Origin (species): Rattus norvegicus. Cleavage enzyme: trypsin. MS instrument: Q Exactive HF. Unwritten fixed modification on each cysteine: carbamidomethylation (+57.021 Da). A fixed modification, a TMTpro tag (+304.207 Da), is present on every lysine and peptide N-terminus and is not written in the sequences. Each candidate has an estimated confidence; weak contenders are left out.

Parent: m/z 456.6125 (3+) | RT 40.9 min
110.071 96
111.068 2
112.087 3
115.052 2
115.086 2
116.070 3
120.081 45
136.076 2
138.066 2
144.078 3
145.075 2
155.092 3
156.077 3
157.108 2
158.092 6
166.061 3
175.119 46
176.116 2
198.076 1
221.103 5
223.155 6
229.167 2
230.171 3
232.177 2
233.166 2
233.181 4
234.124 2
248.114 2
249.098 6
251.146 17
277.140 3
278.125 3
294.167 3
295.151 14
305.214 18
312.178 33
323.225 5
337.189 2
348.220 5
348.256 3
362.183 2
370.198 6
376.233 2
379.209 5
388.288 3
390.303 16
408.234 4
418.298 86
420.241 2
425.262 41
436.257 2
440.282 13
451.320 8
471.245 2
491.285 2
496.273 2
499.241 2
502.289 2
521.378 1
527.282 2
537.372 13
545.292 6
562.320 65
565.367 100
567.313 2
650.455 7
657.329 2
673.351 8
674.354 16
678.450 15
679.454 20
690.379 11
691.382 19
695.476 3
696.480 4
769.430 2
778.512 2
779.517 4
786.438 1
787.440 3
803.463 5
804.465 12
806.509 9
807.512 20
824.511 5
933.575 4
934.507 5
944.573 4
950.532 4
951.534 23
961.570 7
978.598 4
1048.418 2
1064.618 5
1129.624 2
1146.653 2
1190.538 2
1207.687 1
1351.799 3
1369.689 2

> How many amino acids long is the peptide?
8 residues long.

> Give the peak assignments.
{"175.119": "y1 +R", "312.178": "y2 +H", "425.262": "y3 +I", "562.320": "y4 +H", "690.379": "y5 +Q", "803.463": "y6 +L", "950.532": "y7 +F", "418.298": "b1 +L", "565.367": "b2 +F", "678.450": "b3 +L", "806.509": "b4 +Q", "157.108": "y1-H2O", "158.092": "y1-NH3", "294.167": "y2-H2O", "295.151": "y2-NH3", "408.234": "y3-NH3", "545.292": "y4-NH3", "673.351": "y5-NH3", "786.438": "y6-NH3", "390.303": "a1", "537.372": "a2", "650.455": "a3", "778.512": "a4", "379.209": "internal LQH", "110.071": "imm H", "112.087": "imm R-NH3", "120.081": "imm F", "305.214": "cleaved tag"}

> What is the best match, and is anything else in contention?
1) LFLQHIHR: 99%

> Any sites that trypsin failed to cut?
The peptide contains none.

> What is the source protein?
Rho GTPase-activating protein 35 (Arhgap35, P81128), residues 320 to 327; number of other genes with the same peptide: 1.